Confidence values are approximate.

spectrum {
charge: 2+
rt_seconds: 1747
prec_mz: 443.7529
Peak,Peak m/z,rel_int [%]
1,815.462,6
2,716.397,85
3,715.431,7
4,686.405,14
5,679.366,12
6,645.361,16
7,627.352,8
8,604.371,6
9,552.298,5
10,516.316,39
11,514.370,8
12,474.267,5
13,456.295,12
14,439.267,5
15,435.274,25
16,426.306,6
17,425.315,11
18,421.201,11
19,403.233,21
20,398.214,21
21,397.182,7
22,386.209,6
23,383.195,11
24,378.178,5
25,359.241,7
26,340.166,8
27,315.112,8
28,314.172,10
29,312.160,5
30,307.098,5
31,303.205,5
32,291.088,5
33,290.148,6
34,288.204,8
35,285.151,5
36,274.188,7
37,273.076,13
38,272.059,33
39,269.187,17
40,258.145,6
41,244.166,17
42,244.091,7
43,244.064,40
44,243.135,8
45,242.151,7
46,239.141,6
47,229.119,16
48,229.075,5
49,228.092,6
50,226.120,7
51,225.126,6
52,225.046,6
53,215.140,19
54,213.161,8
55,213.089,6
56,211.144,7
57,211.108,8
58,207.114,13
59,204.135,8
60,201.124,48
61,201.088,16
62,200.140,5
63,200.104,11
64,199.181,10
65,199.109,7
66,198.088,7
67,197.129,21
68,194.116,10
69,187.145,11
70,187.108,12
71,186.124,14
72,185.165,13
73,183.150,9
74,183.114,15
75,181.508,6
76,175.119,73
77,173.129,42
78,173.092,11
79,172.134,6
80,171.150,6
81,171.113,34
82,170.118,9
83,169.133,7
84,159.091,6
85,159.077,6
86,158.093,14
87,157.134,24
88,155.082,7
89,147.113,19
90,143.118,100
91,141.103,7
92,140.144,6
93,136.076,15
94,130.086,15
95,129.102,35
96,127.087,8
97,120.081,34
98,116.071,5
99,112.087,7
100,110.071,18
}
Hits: {"AVAELLDR": 0.99}
Mods: none; Elemental formula: C38H67N11O13; Monoisotopic mass: 885.4920 Da; Error: -0.8 ppm; Matched intensity: 30%; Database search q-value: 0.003; Observed mass: 885.491 Da; Residues whose order the peaks leave open: none
Explained peaks:
a2 143.118
y6 716.397
y1 175.119
y4 516.316
b2 171.113
y3 403.233
y5 645.361
y1-NH3 158.093
internal AEL 314.172
y5-H2O 627.352
b3 242.151
imm(R-NH3) 112.087
y7 815.462
y2 290.148
y3-NH3 386.209

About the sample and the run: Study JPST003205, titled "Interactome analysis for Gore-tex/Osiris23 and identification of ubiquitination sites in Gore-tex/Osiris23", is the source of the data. This sample is of Drosophila melanogaster origin. The study asks how the ER protein Gore-tex/Osiris23 (Gox) drives nanopore formation in Drosophila olfactory hair cuticle through ER-phagy and endocytosis. Affinity purification mass spectrometry of tagged Gox expressed in S2 cells was used to find interacting proteins, and a PTM analysis mapped Gox ubiquitination sites. Conditions of this sample: strain: Schneider 2 (S2) cells; material: cultured cells; medium: Sf-900II serum-free medium. The digesting enzyme was trypsin.